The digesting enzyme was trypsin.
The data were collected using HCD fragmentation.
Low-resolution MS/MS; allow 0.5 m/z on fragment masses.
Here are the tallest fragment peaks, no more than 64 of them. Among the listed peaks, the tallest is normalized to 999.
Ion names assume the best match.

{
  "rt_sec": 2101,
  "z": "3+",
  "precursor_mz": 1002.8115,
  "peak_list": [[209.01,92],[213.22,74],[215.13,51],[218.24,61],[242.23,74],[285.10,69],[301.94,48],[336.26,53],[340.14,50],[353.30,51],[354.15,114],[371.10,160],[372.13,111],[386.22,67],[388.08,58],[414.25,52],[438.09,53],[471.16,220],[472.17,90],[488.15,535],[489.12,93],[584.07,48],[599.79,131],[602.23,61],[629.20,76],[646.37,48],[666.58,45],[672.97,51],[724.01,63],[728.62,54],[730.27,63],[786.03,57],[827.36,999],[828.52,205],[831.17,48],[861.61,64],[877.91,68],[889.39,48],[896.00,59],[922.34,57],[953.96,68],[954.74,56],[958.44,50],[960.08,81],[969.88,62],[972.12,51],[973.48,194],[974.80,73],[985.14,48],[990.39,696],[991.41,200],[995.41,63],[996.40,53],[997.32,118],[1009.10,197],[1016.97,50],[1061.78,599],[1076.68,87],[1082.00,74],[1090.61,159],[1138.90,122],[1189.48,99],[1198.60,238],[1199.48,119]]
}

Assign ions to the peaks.
488.15  y_4
827.36  y_7 +PLE
990.39  y_8 +Y
1198.60  y_10 +HA
599.79  y_10++
1189.48  y_20++
960.08  y_24+++
242.23  b_2 +KL
371.10  b_3 +E
629.20  b_5 +EE
973.48  b_16++
1090.61  b_18++ +AY
471.16  y_4-NH3
354.15  b_3-NH3
1009.10  b_17++ or y_17-H2O++
1138.90  b_19++ or y_19++
472.17  y_4-NH3 isotope
489.12  y_4 isotope
828.52  y_7 isotope
991.41  y_8 isotope
1199.48  y_10 isotope

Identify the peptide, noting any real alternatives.
KLEEETNKEEGC[+57.0215]ITFHAYPLEPSER
Certainty: confident, 99%

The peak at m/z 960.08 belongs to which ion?
m/z 960.08 = y_24+++; the last 24 residues (LEEETNKEEGCITFHAYPLEPSER), charge 3+.

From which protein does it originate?
Uncharacterized protein YjcS (yjcS, O31641), residues 37 to 61.

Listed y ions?
y4, y7, y8, y10, y20 and y24.